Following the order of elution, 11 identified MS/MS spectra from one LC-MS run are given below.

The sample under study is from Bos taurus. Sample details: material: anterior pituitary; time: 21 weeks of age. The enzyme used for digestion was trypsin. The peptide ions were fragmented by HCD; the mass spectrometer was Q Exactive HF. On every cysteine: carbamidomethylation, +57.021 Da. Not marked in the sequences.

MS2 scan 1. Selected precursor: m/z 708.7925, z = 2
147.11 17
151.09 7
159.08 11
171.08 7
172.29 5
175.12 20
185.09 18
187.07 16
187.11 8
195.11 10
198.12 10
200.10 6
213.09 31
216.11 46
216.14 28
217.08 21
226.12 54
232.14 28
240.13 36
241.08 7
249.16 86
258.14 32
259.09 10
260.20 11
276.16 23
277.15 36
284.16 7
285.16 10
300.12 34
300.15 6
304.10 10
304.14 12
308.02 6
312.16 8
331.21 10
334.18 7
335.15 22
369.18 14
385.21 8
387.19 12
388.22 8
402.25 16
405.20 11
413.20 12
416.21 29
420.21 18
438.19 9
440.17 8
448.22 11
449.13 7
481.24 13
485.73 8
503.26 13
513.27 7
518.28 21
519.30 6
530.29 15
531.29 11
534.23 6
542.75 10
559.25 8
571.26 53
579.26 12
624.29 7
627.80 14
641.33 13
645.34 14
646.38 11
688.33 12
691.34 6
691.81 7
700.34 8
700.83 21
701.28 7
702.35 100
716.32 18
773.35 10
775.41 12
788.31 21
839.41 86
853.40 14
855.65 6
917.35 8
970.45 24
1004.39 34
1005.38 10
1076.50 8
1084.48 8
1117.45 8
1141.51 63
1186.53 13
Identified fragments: {"b3": 300.12, "y9": 1004.39, "y2": 335.15, "y7": 788.31, "y1": 175.12, "b2": 185.09, "b4": 413.20, "y8": 917.35, "y10(2+)": 559.25, "y10": 1117.45, "y6": 701.28}
Suggested sequence: (ac)-AADISESGGHDCR [highly likely]
PTMs: acetylation on the N-terminus
Formula: C54H85N19O24S
Protein match: Density-regulated protein (DENR, Q2HJ47)
Residues whose order the peaks leave open: A1-A2, G8-D11

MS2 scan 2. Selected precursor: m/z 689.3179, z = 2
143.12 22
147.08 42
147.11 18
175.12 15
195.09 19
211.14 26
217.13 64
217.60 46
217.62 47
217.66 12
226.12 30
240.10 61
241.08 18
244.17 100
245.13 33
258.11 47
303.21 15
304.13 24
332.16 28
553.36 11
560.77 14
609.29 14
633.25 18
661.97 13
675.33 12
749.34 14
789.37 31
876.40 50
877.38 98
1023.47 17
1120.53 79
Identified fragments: {"y2": 244.17, "y11": 1120.53, "PF-28 internal": 217.13, "b2-18": 240.10, "y9": 876.40, "b2": 258.11, "PF internal": 245.13, "y8": 789.37, "QP internal": 226.12, "PFS internal": 332.16, "y1": 147.11, "b2-17": 241.08, "y10": 1023.47, "y11(2+)": 560.77, "y6": 675.33}
Suggested sequence: EQPFSGGTSQDPK [almost certain]
PTMs: none
Formula: C58H88N16O23
Protein match: Thyroid hormone receptor associated protein 3 (THRAP3, A0A3Q1NI32)
Residues whose order the peaks leave open: E1-Q2, T8-D11

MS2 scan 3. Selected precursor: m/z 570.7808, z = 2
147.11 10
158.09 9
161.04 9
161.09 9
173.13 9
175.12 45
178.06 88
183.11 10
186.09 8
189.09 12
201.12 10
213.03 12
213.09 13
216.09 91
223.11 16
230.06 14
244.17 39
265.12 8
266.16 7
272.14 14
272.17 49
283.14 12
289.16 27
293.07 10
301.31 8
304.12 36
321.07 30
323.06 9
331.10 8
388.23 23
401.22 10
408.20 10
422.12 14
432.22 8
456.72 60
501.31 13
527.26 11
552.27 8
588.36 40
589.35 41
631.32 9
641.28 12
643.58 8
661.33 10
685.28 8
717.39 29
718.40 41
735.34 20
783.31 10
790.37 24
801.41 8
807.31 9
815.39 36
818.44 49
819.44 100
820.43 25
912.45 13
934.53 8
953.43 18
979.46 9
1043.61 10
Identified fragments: {"y8(2+)": 456.72, "y2": 272.17, "y1": 175.12, "y7": 815.39, "y8": 912.45, "a2": 201.12, "y7(2+)": 408.20, "y3": 401.22, "y1-17": 158.09, "b5": 552.27}
Suggested sequence: LDPPETSEPR [almost certain]
PTMs: none
Formula: C48H77N13O19
Protein match: Laminin subunit alpha-4 (LAMA4, A0A3Q1N9E9)
Residues whose order the peaks leave open: L1-D2, P4-E5, T6-S7
Probable co-eluting peptide: CCTESLVNR (2+, m/z 569.75): y2 289.16, b2 321.07, y3 388.23, b3 422.12, y4 501.31, y6 717.39, y7 818.44

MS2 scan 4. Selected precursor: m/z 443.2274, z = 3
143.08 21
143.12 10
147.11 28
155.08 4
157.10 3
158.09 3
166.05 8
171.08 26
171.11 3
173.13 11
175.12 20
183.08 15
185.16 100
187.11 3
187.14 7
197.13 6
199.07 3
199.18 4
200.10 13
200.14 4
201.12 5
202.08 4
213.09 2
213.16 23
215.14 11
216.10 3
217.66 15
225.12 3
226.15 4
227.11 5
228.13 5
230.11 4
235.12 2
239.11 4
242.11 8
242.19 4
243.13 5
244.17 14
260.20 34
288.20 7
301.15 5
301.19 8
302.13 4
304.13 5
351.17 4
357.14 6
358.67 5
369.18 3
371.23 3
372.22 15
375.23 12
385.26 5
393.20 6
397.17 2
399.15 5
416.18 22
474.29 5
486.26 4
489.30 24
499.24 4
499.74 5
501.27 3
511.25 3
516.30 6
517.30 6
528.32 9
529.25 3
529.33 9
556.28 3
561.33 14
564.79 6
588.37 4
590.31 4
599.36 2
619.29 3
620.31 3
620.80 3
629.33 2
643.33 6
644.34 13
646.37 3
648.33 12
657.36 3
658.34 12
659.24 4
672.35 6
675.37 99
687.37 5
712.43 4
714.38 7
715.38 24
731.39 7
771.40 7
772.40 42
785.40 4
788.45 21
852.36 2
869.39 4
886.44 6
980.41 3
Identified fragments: {"y2": 260.20, "y1": 147.11, "b2-17": 183.08, "b2": 200.10, "y5": 648.33, "y7": 886.44, "y4": 517.30, "y9(2+)": 564.79, "y6(2+)": 393.20, "y8-17(2+)": 499.74, "y6": 785.40, "y2-18": 242.19, "y8-18(2+)": 499.24, "y3-17": 371.23, "y9-17(2+)": 556.28, "y10-17(2+)": 620.31}
Suggested sequence: AQLETHMEQLK [highly likely]
PTMs: none
Formula: C56H94N16O19S
Protein match: Golgin A2 (GOLGA2, A0A3Q1LTM9)
Residues whose order the peaks leave open: A1-Q2, L3-E4, E8-Q9

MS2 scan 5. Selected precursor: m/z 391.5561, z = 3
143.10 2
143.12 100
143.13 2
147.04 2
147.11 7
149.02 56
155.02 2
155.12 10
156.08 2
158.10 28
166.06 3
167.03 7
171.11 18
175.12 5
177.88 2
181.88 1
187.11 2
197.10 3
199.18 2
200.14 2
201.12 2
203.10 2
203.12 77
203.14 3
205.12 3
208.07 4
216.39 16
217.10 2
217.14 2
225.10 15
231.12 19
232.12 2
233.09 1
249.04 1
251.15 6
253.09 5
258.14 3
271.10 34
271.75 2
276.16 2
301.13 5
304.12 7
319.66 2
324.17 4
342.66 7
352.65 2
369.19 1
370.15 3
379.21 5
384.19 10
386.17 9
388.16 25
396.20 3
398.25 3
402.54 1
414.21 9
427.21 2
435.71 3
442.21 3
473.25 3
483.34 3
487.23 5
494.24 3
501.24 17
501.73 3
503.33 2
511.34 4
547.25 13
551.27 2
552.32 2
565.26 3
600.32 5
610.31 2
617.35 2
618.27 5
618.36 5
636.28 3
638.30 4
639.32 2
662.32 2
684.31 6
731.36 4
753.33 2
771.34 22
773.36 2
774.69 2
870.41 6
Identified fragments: {"y3": 379.21, "y1": 175.12, "b4": 511.34, "b3": 398.25, "a4": 483.34, "y4": 494.24, "y5": 565.26, "y6": 662.32}
Suggested sequence: LRQLPADFGR [highly likely]
PTMs: none
Formula: C52H85N17O14
Protein match: Leucine-rich repeat-containing protein 59 (LRRC59, Q5E9X4)
Residues whose order the peaks leave open: L1-Q3, F8-G9

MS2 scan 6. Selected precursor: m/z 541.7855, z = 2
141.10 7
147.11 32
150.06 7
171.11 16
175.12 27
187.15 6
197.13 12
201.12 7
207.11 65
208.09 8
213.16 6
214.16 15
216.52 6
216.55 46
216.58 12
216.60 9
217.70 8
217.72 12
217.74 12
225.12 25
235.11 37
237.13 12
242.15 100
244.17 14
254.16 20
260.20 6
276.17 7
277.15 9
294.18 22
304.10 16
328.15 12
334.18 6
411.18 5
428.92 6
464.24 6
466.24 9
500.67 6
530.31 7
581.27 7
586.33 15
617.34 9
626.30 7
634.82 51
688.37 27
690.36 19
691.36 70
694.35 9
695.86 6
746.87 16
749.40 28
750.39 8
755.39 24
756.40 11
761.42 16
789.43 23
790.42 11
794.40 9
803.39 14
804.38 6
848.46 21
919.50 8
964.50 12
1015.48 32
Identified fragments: {"a2": 207.11, "b2": 235.11, "y6": 749.40, "y1": 175.12, "y7": 848.46, "y2-18": 254.16, "y5": 586.33, "y8": 919.50, "b3": 334.18}
Suggested sequence: YAVYNLSPR [almost certain]
PTMs: none
Formula: C50H75N13O14
Protein match: Cyclin-G-associated kinase (GAK, F1MIB2)
Residues whose order the peaks leave open: N5-P8

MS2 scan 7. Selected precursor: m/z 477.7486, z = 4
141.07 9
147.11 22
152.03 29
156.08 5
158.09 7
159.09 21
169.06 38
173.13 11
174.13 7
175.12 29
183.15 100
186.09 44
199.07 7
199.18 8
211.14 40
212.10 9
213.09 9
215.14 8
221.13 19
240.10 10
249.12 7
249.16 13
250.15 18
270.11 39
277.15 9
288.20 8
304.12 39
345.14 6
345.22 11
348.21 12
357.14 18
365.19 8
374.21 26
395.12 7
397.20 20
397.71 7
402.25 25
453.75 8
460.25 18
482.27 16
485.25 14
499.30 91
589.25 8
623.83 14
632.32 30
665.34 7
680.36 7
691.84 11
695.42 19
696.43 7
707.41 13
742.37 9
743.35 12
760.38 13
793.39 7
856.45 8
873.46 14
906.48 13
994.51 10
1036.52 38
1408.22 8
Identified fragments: {"y4": 499.30, "PGD internal": 270.11, "y1": 175.12, "y3": 402.25, "b6(2+)": 397.20, "y4(2+)": 250.15, "SPGD internal": 357.14, "y4-17": 482.27, "b7": 906.48, "a2": 215.14, "y2": 288.20, "b7(2+)": 453.75, "b5": 665.34, "b6": 793.39, "y1-17": 158.09}
Suggested sequence: IEREHQISPGDFPNLR [highly likely]
PTMs: none
Formula: C83H130N26O26
Protein match: EH domain-containing protein 1 (EHD1, Q5E9R3)
Residues whose order the peaks leave open: I1-H5, S8-F12
Probable co-eluting peptide: GQPIYIQFSNHK (3+, m/z 477.92): y1 147.11, b2 186.09, y4 485.25, y5 632.32, y7 873.46, y8 1036.52

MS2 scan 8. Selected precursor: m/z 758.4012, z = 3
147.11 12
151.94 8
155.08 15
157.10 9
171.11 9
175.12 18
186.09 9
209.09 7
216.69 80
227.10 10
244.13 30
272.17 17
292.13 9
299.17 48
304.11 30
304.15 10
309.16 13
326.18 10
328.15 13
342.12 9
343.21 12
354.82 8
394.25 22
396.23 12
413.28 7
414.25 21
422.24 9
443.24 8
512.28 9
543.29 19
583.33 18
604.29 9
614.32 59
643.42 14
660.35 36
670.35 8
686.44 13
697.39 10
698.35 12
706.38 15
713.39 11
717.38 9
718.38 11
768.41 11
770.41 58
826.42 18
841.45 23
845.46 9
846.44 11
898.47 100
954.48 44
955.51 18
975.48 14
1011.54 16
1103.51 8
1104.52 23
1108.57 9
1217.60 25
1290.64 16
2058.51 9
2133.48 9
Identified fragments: {"y10": 898.47, "y6": 614.32, "y8": 770.41, "GLGA internal": 299.17, "b10": 954.48, "y15(2+)": 660.35, "y9": 841.45, "y4": 414.25, "y5": 543.29, "y13(2+)": 583.33, "y1": 175.12, "y2": 272.17, "PG internal": 155.08, "PET internal": 328.15, "PGPG internal": 309.16, "y3": 343.21, "PGLGA internal": 396.23, "y7": 713.39, "b8": 768.41, "PE internal": 227.10, "b7": 697.39, "y3-17": 326.18, "b12": 1108.57, "PGPGL internal": 422.24, "GV internal": 157.10, "GAG internal": 186.09, "GL internal": 171.11, "PE-18 internal": 209.09}
Suggested sequence: GAKPETLAGEPGPGLGAGVAEAAPR [almost certain]
PTMs: none
Formula: C98H161N29O33
Protein match: Reticulon (RTN1, E1BP30)
Residues whose order the peaks leave open: G1-L7, G9-E10, P11-G12, P13-L15

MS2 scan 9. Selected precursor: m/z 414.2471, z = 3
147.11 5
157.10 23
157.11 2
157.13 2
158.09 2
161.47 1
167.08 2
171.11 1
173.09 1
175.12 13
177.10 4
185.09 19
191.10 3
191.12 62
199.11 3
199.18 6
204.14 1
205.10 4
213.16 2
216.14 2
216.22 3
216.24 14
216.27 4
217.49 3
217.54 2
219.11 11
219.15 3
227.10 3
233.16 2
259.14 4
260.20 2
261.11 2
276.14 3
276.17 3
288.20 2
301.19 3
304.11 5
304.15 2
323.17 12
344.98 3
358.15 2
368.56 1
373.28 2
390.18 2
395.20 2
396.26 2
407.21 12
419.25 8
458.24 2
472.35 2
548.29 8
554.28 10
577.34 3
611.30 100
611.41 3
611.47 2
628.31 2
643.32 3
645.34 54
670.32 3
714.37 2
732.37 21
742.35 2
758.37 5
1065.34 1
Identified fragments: {"y1": 147.11, "b6": 670.32, "y10(2+)": 577.34, "b4": 458.24, "y2": 260.20, "y3": 373.28, "y4": 472.35}
Suggested sequence: SDRVPDVVLIK [highly likely]
PTMs: none
Formula: C55H97N15O17
Protein match: 60S ribosomal export protein NMD3 (NMD3, Q08DS5)
Residues whose order the peaks leave open: D2-V4, P5-D6

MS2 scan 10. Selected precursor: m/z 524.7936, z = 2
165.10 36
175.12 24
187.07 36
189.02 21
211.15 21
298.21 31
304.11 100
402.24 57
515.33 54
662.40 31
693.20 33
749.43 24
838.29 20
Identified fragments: {"y4": 402.24, "y5": 515.33, "b2": 187.07, "y6": 662.40, "y1": 175.12, "y7": 749.43}
Suggested sequence: EGLSFLGGLR [almost certain]
PTMs: none
Formula: C47H77N13O14
Protein match: Rab11 family-interacting protein 1 (RAB11FIP1, E1BKQ2)
Residues whose order the peaks leave open: E1-G2, G7-L9

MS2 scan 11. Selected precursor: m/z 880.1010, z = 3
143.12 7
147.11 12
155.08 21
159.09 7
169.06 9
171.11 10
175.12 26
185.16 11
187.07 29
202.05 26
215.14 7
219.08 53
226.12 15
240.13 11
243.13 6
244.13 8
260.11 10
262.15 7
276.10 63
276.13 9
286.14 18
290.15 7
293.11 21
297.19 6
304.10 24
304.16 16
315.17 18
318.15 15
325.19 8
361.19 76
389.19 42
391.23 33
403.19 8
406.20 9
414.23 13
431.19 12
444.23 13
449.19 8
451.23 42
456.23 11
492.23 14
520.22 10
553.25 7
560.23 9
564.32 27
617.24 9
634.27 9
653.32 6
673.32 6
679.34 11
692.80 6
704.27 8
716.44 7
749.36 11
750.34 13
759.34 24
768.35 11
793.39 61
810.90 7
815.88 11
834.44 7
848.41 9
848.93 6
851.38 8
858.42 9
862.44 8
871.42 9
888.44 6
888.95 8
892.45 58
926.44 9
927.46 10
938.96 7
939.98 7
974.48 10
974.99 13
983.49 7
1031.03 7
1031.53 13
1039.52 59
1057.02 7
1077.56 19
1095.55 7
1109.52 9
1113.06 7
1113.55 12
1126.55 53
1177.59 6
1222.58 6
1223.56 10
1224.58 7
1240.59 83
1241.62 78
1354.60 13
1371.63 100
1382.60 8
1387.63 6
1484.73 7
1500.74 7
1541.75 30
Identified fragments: {"y12": 1241.62, "y11-18": 1126.55, "y3": 391.23, "b2": 187.07, "b3": 286.14, "y19(2+)+i": 1031.53, "y18(2+)+i": 974.99, "y1": 147.11, "b4-18": 431.19, "y6": 749.36, "y18(2+)": 974.48, "b5-18": 560.23, "b2-18": 169.06, "y7": 862.44, "b17(2+)": 888.95, "y19(2+)": 1031.03, "y12-17": 1224.58, "y20(2+)": 1095.55, "immonium W": 159.09, "y17(2+)": 938.96, "y16(2+)": 888.44, "b6-18": 673.32}
Suggested sequence: EGVYELATFQMKPGGPALWGDPFK [almost certain]
PTMs: none
Formula: C124H180N28O34S
Protein match: Nipsnap homolog 3A (NIPSNAP3A, G3X6L8)
Residues whose order the peaks leave open: E1-G2, F9-K12, P13-A17, W19-D21, P22-F23